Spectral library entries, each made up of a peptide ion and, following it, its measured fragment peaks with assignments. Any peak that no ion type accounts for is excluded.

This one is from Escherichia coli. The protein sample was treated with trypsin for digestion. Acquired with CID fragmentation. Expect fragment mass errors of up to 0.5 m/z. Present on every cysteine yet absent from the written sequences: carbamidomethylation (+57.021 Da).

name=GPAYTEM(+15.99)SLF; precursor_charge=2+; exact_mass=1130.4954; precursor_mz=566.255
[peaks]
(361.1,95) (a4)
(389.1,222) (b4)
(490.0,218) (b5)
(513.2,90) (y4)
(557.3,998) (prec-H2O(2+))
(642.3,98) (y5)
(743.2,399) (y6)
(766.2,111) (b7)
(948.2,94) (b9-H2O)
(966.3,999) (b9)
(967.3,331) (b9+i)
//
Estimated probability: 99%